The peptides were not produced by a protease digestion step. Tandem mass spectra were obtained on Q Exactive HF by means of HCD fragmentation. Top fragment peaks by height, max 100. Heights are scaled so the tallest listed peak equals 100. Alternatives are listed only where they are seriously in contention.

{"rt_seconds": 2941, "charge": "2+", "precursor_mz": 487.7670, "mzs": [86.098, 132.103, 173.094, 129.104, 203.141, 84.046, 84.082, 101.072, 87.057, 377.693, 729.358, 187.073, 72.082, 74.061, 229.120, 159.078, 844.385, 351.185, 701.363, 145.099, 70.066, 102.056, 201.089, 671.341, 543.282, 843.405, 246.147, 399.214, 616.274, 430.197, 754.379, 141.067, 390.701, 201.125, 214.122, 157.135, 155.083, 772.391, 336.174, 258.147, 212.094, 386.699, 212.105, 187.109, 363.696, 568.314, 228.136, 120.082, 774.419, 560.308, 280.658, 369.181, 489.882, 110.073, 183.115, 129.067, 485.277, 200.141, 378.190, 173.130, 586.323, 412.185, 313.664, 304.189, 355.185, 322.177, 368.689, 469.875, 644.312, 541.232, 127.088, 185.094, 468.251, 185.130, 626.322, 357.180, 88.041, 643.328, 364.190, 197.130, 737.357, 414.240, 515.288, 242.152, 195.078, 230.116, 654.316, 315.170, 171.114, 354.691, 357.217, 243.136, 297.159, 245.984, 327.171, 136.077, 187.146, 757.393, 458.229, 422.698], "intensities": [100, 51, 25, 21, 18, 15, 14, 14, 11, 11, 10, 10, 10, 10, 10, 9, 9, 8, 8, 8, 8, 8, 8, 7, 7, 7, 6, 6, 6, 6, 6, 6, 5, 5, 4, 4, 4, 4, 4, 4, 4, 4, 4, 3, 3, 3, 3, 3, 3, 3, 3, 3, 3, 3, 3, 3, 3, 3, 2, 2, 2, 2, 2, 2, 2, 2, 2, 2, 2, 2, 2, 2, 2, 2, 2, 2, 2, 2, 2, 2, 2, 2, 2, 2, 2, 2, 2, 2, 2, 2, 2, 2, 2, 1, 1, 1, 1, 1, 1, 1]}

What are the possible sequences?
GEKDIQTAL
Conf.: 0.99
Lower-ranked matches: none

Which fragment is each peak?
mz,ion
74.061,T immonium
84.046,E-H2O immonium
84.082,K-NH3 immonium
86.098,L/I immonium
88.041,D immonium
101.072,Q immonium
102.056,E immonium
132.103,y1
145.099,internal-TA-CO
155.083,internal-TA-H2O
159.078,a2
173.094,internal-TA
185.130,y2-H2O
187.073,b2
201.125,internal-DI-CO
203.141,y2
212.105,internal-QT-H2O
229.120,internal-DI
230.116,internal-QT
242.152,internal-IQ
258.147,internal-EK
297.159,b3-H2O
304.189,y3
315.170,b3
327.171,b6-H2O++
336.174,b6++
357.180,internal-DIQ
357.217,internal-KDI
377.693,b7-H2O++
378.190,b7-H2O++ M+1
386.699,b7++
412.185,b4-H2O
414.240,y4-H2O
430.197,b4
458.229,internal-DIQT
485.277,internal-KDIQ
515.288,a5
543.282,b5
654.316,b6-NH3
671.341,b6
754.379,b7-H2O
772.391,b7

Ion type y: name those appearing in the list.
y1, y2 and y3.